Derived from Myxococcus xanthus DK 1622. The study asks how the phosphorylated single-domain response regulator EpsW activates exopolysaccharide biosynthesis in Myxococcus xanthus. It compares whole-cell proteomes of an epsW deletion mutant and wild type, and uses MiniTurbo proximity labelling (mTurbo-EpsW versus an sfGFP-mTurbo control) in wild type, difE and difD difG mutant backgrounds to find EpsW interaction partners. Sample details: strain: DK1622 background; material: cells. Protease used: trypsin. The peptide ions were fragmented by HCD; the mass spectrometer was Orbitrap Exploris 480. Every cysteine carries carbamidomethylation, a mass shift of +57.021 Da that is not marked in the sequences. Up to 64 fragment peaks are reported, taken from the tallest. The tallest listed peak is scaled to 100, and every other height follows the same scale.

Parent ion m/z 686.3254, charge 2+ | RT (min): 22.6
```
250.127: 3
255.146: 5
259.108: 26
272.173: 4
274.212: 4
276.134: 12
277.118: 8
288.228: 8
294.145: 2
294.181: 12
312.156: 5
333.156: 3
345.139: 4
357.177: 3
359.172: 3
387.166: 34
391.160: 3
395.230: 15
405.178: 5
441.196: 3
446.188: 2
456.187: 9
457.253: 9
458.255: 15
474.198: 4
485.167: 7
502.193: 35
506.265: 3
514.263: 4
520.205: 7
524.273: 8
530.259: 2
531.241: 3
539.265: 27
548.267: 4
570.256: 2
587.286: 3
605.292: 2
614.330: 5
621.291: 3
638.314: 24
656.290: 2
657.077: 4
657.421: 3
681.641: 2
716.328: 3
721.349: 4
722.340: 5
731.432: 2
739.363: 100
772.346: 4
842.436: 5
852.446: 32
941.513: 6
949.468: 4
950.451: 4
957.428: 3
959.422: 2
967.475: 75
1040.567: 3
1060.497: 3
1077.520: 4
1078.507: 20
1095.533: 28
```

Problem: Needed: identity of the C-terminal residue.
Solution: Lysine, i.e. K.

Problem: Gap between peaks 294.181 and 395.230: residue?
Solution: Observed 101.049, residue mass 101.048, matched to threonine (T).

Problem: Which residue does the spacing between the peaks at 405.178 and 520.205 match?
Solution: Between the peaks lies a gap of 115.027, matching aspartate (D), for which the residue mass is 115.027.

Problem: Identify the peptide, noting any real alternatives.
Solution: EFQDITNETFK, 99%

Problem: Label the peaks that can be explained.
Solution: 739.363 (y6), 967.475 (y8), 502.193 (b4-H2O), 387.166 (b3-H2O), 852.446 (y7), 1095.533 (y9), 539.265 (y9-H2O^2+), 259.108 (b2-H2O), 638.314 (y5), 1078.507 (y9-NH3), 395.230 (y3), 276.134 (int FQ), 294.181 (y2), 524.273 (y4), 277.118 (b2), 520.205 (b4), 405.178 (b3), 722.340 (y6-NH3), 949.468 (y8-H2O), 345.139 (int TNE), 950.451 (y8-NH3), 721.349 (y6-H2O), 1077.520 (y9-H2O), 548.267 (y9^2+), 357.177 (int QDI), 506.265 (y4-H2O), 716.328 (b6-H2O), 621.291 (y5-NH3), 391.160 (int FQD), 446.188 (int TNET)

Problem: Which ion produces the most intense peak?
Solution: Ion y6 is the peak at m/z 739.363: the last 6 residues (TNETFK), charge 1+.

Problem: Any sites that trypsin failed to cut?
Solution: Zero.